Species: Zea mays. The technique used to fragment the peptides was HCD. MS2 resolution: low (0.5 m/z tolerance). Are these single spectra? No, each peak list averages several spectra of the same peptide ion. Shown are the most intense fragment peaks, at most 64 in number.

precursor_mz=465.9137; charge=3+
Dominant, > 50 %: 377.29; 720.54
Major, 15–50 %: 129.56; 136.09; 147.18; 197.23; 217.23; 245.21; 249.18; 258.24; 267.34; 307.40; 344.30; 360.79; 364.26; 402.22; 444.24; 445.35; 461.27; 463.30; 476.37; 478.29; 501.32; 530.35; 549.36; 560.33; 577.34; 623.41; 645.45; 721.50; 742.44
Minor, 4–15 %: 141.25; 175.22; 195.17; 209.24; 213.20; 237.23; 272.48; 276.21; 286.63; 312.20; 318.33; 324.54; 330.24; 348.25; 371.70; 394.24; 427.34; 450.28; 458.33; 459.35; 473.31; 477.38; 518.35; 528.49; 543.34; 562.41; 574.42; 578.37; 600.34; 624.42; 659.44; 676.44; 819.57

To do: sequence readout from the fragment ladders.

The precursor's neutral mass is 1394.719 Da, given m/z 465.9137 and charge 3+.

Take water plus a proton (19.018) as the start and read the y series from the C-terminus:
y1 147.18: +128.16 = K/Q
y2 276.21: +129.03 = E
y3 377.29: +101.08 = T
y4 476.37: +99.08 = V
y5 623.41: +147.04 = F
y6 720.54: +97.13 = P
y7 819.57: +99.03 = V
Subtracting the last y ion from MH+: 576.16 = residues not identified by this step

The b ions, taken from the N-terminus, build up from a proton (1.007):
b(n) 478.29: +477.28 = residues not identified by this step
b(n) 577.34: +99.05 = V
b(n) 676.44: +99.10 = V

Partial sequence: <477.28>VVPFVTE(K/Q).

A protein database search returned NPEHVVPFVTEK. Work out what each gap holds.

477.28 = NPEH (calculated 477.197)
Its calculated mass is 1394.719 Da, and the precursor gives 1394.719.

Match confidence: confident, 99%
Ions assigned: 147.18 = y1, 195.17 = b2-17, 258.24 = y2-18, 276.21 = y2, 360.79 = y6^2, 377.29 = y3, 450.28 = a4, 458.33 = y4-18, 459.35 = y4-17, 476.37 = y4, 477.38 = y4 M+1, 478.29 = b4, 528.49 = y9^2, 549.36 = a5, 560.33 = b5-17, 577.34 = b5, 578.37 = b5 M+1, 623.41 = y5, 624.42 = y5 M+1, 676.44 = b6, 720.54 = y6, 721.50 = y6 M+1, 819.57 = y7